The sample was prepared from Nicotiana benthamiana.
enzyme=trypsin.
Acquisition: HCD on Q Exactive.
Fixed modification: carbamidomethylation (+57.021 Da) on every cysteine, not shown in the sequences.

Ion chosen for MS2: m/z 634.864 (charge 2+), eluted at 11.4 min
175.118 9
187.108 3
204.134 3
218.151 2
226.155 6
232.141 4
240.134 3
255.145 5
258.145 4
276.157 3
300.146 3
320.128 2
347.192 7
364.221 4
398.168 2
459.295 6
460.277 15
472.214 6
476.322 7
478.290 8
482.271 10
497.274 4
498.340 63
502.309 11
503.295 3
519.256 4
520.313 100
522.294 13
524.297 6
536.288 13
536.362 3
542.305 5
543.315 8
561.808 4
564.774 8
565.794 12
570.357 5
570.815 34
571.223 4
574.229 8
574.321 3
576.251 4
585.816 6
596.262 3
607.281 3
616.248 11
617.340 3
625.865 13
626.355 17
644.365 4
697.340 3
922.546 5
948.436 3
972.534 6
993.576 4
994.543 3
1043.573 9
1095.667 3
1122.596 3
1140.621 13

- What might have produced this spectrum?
  KPAAEKTPVAEK 99%

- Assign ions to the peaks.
  226.155 (b2); 240.134 (internal PAA); 258.145 (y2-H2O); 276.157 (y2); 347.192 (y3); 497.274 (b5); 522.294 (y10²⁺); 543.315 (y5); 561.808 (b11²⁺); 570.815 (y11²⁺); 625.865 (parent-H2O²⁺); 626.355 (parent-NH3²⁺); 644.365 (y6); 922.546 (b9); 972.534 (y9); 993.576 (b10); 1043.573 (y10); 1122.596 (b11); 1140.621 (y11)

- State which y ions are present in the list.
  y2, y3, y5, y6, y9, y10 and y11.